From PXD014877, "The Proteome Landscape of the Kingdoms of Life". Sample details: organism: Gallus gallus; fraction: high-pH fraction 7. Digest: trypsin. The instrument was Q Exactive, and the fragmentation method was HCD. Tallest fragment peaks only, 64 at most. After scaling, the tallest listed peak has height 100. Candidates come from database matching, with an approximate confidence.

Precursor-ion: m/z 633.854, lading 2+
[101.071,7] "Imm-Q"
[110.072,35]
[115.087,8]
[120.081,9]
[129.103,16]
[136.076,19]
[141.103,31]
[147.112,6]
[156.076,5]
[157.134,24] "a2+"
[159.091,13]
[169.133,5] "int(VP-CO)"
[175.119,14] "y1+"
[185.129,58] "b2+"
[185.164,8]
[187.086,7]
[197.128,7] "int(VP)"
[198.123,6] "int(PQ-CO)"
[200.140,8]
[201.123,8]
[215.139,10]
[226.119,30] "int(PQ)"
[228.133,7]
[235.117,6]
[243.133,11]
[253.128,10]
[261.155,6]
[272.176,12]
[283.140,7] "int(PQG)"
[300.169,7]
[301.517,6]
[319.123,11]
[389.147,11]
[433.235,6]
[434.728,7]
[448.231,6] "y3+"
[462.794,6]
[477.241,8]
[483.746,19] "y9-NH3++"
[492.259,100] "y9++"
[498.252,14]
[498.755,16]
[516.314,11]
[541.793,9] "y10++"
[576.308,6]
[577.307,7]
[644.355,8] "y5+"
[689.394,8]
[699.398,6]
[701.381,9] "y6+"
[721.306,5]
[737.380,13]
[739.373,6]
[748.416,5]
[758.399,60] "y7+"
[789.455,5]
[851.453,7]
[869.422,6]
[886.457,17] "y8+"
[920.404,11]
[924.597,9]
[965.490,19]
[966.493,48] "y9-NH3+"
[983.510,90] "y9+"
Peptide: ALVPQGGPVLC[Carbamidomethyl]R
Probability correct: 0.99
PTMs: carbamidomethylation on C11
Bond coverage: 8 of 11
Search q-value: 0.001
Observed mass: 1265.693 Da
Termini: one end was not made by the enzyme